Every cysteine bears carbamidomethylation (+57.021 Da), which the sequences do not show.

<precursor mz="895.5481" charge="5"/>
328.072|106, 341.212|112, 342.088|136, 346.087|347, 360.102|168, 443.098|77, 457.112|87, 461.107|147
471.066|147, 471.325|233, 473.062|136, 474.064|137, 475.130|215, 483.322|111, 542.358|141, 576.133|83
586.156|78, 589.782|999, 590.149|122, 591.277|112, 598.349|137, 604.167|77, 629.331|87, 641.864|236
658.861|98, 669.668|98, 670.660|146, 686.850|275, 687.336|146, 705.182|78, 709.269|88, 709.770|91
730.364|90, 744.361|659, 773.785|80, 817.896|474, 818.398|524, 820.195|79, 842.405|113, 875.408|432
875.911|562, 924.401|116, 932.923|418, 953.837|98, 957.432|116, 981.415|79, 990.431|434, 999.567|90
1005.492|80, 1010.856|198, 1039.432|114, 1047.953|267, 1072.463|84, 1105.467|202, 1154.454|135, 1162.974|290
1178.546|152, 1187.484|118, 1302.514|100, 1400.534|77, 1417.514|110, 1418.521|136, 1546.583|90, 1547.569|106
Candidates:
* VKLAADEDDDDDDEEDDDEDDDDDDFDDEEAEEKAPVKK (prob. 99%)
Mods: none
Chemical formula: C178H261N43O92
Explained intensity: 66%
Bond coverage: 24 of 38
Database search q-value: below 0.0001
From protein: Nucleophosmin (NPM1, P06748)
Taxon: Homo sapiens
Observed mass: 4472.704 Da
Order taken from the database: V1-A5, E7-D8, E15-D18, A31-K34, P36-V37
Peak annotations: 342.088 internal DED-H2O, 346.087 internal DDD, 360.102 internal DED, 471.325 y(4), 475.130 internal DEDD, 483.322 b(5), 542.358 y(5), 598.349 b(6), 629.331 y(11)++, 686.850 y(12)++, 709.269 b(13)++, 709.770 b(13)++ iso1, 744.361 y(13)++, 773.785 b(14)++, 817.896 y(14)++, 818.398 y(14)++ iso1, 842.405 b(8), 875.408 y(15)++, 875.911 y(15)++ iso1, 924.401 y(16)-NH3++, 932.923 y(16)++, 957.432 b(9), 981.415 y(17)-H2O++, 990.431 y(17)++, 999.567 y(9), 1010.856 b(18)++, 1039.432 y(18)-NH3++, 1047.953 y(18)++, 1072.463 b(10), 1105.467 y(19)++, 1154.454 y(20)-NH3++, 1162.974 y(20)++, 1187.484 b(11), 1302.514 b(12), 1400.534 b(37)+++, 1546.583 b(14)

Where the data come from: Species listed for the study: Homo sapiens and Mus musculus. Digestion was done with trypsin. The instrument used was Q Exactive.